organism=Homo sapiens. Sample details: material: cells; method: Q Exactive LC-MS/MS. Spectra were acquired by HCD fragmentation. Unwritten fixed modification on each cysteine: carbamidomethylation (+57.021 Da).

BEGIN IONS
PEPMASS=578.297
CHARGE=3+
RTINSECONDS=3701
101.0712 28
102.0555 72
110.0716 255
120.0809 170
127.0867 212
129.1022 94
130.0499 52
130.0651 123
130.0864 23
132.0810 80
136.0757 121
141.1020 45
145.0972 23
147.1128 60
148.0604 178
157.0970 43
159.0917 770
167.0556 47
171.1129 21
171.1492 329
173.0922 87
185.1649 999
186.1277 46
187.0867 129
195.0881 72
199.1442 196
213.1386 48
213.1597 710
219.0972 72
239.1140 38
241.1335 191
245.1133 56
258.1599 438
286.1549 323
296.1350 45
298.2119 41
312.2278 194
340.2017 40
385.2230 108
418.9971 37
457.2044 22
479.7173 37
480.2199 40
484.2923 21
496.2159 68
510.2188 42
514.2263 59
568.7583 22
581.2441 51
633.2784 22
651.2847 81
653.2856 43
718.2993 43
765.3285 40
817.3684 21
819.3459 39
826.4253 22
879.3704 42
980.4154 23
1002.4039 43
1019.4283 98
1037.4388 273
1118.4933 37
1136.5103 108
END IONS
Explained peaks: 102.0555: imm(E); 110.0716: imm(H); 129.1022: int. VG-CO; 130.0499: y1-H2O; 145.0972: int. TA-CO; 148.0604: y1; 157.0970: int. VG; 159.0917: imm(W); 171.1492: int. VV-CO; 173.0922: int. TA; 185.1649: a2; 195.0881: int. HG; 199.1442: int. VV; 213.1597: b2; 219.0972: y2; 239.1140: int. HT; 258.1599: int. VW-CO; 286.1549: int. VW; 296.1350: int. GHT; 298.2119: int. VVV; 312.2278: b3; 385.2230: int. VVW; 457.2044: y4; 484.2923: int. VVVW; 496.2159: y5-H2O; 510.2188: y10-H2O++; 514.2263: y5; 568.7583: y11++; 633.2784: y6-H2O; 651.2847: y6; 653.2856: y12-NH3++; 765.3285: y7; 879.3704: y8; 980.4154: y9; 1019.4283: y10-H2O; 1037.4388: y10; 1118.4933: y11-H2O; 1136.5103: y11
Best hit: IVVVWVGTNNHGHTAE
Reliability: 0.99
Modifications: none; Calculated mass: 1731.8693 Da; Intensity explained: 78%; Bond coverage: 12 of 15; Protein: Platelet-activating factor acetylhydrolase IB subunit alpha1 (PAFAH1B3, Q15102); Residues: 96-111; Neutral mass: 1731.869 Da; Order taken from the database: I1-V2, V4-W5, H13-T14